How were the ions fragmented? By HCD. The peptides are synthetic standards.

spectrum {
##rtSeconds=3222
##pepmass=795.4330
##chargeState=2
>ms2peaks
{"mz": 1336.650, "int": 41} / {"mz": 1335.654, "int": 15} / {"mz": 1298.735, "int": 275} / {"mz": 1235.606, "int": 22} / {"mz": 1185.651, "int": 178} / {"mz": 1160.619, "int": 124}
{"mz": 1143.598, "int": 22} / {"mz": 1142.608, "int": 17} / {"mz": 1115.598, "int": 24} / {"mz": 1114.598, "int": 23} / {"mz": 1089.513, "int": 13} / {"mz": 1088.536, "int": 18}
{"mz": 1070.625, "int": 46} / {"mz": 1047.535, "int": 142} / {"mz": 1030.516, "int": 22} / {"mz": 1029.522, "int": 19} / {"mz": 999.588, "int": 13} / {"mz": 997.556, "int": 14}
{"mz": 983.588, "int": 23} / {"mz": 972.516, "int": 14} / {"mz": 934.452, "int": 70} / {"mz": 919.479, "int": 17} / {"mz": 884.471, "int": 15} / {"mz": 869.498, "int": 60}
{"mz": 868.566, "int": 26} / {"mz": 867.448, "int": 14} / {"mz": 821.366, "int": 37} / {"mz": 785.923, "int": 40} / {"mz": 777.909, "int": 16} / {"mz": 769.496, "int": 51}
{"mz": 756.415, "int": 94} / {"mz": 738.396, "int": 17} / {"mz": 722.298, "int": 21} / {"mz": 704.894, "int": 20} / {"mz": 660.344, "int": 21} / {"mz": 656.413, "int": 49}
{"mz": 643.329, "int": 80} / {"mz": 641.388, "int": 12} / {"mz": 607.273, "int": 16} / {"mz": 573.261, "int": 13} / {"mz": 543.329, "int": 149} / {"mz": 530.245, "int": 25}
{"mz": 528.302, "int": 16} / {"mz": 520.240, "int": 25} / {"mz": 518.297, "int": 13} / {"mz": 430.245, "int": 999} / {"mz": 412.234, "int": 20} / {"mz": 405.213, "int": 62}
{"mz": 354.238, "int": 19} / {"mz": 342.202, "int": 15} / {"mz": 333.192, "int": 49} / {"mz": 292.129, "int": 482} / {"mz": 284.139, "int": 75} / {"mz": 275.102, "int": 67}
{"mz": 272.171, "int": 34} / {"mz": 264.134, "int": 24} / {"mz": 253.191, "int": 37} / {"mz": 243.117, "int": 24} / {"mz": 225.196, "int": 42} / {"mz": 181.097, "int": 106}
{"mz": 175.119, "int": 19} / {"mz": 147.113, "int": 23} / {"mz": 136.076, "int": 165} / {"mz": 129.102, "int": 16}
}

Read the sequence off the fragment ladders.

Neutral mass 1588.851 Da (precursor m/z 795.4330, 2+).

Starting from water plus a proton (19.018), the y series reads from the C-terminus:
y1 147.113: +128.095 = K
y2 333.192: +186.079 = W
y3 430.245: +97.053 = P
y4 543.329: +113.084 = L/I
y5 656.413: +113.084 = L/I
y6 769.496: +113.083 = L/I
y7 868.566: +99.070 = V
y8 983.588: +115.022 = D
y9 1070.625: +87.037 = S
y10 1185.651: +115.026 = D
y11 1298.735: +113.084 = L/I
Delta (MH+ - last y): 291.12 = tentatively Q + Y, order unknown

b ions: N-terminus first, starting mass one proton (1.007):
b2 292.129: +291.122 = tentatively Q + Y, order unknown
b3 405.213: +113.084 = L/I
b4 520.240: +115.027 = D
b5 607.273: +87.033 = S
b6 722.298: +115.025 = D
b7 821.366: +99.068 = V
b8 934.452: +113.086 = L/I
b9 1047.535: +113.083 = L/I
b10 1160.619: +113.084 = L/I
MH+ minus water minus the last b ion: 411.23 = unidentified residues

That gives [291.122]LDSDVLLLPWK; these steps do not settle the rest. Leu and Ile weigh the same, so both are written L.

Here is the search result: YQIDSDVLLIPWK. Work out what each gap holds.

YQ accounts for the 291.122 gap (calc. 291.122).
Calculated mass 1588.850 Da; observed 1588.851 Da.

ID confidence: secure
Peak annotations:
y1-H2O 129.102
imm. Y 136.076
y1 147.113
a2 264.134
b2-NH3 275.102
internal-PW 284.139
b2 292.129
y2 333.192
b3 405.213
y3-H2O 412.234
y3 430.245
b4 520.240
y4 543.329
b5 607.273
y5 656.413
y12-H2O++ 704.894
b6 722.298
y6 769.496
b7 821.366
y7 868.566
b8 934.452
y8 983.588
b9-H2O 1029.522
b9-NH3 1030.516
b9 1047.535
y9 1070.625
b10-H2O 1142.608
b10-NH3 1143.598
b10 1160.619
y10 1185.651
y11 1298.735